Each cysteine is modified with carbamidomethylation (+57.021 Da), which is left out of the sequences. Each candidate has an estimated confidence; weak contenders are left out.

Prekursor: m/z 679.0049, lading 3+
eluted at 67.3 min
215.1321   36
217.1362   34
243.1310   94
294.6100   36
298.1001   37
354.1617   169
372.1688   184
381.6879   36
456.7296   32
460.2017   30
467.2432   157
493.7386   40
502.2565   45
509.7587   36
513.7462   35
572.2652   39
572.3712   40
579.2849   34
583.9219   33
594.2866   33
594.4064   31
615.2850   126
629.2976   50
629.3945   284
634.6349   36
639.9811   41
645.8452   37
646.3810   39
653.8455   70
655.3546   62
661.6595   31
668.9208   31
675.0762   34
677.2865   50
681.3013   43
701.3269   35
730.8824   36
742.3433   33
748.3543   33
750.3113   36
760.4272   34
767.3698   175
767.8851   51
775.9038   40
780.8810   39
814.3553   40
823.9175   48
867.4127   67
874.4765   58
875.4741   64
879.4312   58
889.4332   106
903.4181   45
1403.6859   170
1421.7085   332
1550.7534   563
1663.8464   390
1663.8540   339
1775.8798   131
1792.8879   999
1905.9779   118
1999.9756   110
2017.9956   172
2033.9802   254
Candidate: EIELEDRFENMGAQLIK
ID confidence: confident
Mods: none; Precursor error: -8.0 ppm; Explained intensity: 64%; Backbone bonds with an ion: 11 of 16
Ions assigned: 243.1310 (b2); 354.1617 (b3-H2O); 372.1688 (b3); 467.2432 (b4-H2O); 502.2565 (y9^2); 572.2652 (b9-H2O^2); 572.3712 (y5); 629.2976 (b10-H2O^2); 629.3945 (y6); 653.8455 (y11^2); 760.4272 (y7); 767.3698 (y13-NH3^2); 823.9175 (y14-NH3^2); 867.4127 (b7-H2O); 874.4765 (y8); 875.4741 (y8 M+1); 1403.6859 (y12-H2O); 1421.7085 (y12); 1550.7534 (y13); 1663.8464 (y14); 1775.8798 (y15-NH3); 1792.8879 (y15); 1905.9779 (y16)

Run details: The digesting enzyme was trypsin.